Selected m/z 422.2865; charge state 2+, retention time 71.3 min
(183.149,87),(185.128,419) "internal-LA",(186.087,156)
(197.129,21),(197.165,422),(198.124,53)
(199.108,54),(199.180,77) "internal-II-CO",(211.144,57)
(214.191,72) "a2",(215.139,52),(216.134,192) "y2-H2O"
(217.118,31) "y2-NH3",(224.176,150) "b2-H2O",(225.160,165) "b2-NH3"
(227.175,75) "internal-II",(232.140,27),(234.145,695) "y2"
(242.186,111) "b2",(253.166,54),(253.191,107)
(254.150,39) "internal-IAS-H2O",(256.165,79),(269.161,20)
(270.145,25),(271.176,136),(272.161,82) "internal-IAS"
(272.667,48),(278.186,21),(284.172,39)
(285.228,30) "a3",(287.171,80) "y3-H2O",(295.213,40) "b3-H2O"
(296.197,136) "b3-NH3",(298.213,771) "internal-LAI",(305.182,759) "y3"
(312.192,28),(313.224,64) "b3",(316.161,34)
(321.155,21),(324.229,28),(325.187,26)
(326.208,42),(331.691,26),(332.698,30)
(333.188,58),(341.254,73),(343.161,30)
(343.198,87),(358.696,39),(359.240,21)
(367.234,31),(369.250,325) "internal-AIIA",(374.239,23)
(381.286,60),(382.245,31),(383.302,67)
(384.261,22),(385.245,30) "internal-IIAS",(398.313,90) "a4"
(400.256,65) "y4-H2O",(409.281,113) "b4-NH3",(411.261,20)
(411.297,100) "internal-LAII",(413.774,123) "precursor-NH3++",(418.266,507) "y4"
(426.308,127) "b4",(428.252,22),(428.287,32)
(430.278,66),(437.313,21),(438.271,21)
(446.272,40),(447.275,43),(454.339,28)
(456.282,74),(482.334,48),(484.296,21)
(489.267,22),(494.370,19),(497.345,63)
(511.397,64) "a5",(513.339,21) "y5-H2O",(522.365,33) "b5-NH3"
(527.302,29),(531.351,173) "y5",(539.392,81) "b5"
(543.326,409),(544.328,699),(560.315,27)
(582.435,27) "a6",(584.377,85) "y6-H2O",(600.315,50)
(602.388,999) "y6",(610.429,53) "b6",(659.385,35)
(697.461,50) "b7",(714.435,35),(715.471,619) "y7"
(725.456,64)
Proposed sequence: KLAIIASK
Confidence: 99%
Modifications: none
Share of listed intensity explained: 65%
Bonds covered: 7 of 7
Neutral mass: 842.558 Da
Likely interfering peptide: GAGIPLTGR, charge 2, m/z 421.25; its peaks: b3 (186.087) | y2 (232.140) | y3 (333.188) | y4 (446.272) | y5 (543.326)

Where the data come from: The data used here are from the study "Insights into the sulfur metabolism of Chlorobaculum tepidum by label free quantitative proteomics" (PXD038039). Organism of origin: Chlorobaculum tepidum TLS. Experimental condition: material: whole cell lysate; time: 20 hours post incubation. The peptides result from digestion with trypsin. Fragmentation used: HCD.